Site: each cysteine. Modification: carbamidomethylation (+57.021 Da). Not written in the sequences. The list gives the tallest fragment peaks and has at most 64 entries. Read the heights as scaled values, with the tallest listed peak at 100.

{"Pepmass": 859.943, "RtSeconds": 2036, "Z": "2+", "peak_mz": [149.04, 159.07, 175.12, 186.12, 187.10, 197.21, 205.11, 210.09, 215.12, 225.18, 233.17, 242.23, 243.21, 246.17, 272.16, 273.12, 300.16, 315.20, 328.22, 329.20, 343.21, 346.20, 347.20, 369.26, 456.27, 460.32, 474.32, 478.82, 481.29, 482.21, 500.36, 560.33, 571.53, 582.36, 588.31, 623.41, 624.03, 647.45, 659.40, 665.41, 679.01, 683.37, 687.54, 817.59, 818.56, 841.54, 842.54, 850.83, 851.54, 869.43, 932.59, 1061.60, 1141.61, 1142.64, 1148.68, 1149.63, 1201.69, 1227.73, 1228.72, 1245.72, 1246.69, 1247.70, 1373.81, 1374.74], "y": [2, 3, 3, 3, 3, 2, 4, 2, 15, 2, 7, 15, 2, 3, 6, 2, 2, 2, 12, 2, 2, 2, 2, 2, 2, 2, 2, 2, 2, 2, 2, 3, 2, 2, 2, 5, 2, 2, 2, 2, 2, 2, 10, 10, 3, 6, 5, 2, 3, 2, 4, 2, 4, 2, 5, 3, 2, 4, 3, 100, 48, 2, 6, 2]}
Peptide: MTLKPSEDTQQLTAR
Confidence: 99%
Could also be: none
Mods: none
Share of listed intensity explained: 69%
Source protein: Short-chain dehydrogenase, putative (Tb08.11J15.140, Q57YP2)
Position in protein: 299-313
Precursor neutral mass: 1717.871 Da
Order taken from the database: M1-T2, T9-T13
Ion assignments:
1245.72,y11
1246.69,y11+i
215.12,b2-H2O
328.22,b3-H2O
687.54,y12^2
817.59,y7
233.17,b2
1373.81,y12
1148.68,y10
623.41,y11^2
932.59,y8
1227.73,y11-H2O
205.11,a2
175.12,y1
818.56,y7+i
1149.63,y10+i
246.17,y2
346.20,b3
1061.60,y9
1374.74,y12+i

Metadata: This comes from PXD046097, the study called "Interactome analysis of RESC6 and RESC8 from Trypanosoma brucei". The sample under study is from Trypanosoma brucei. Experimental condition: strain: procyclic form 29-13; material: mitochondrial extract; extract: streptavidin pulldown of biotinylated proteins; genotype: RESC8-TurboID, RESC14 RNAi. Digest: trypsin. Fragment spectra were generated by HCD and measured on Orbitrap Fusion Lumos. Fragments were measured at unit resolution, so match them within 0.5 m/z.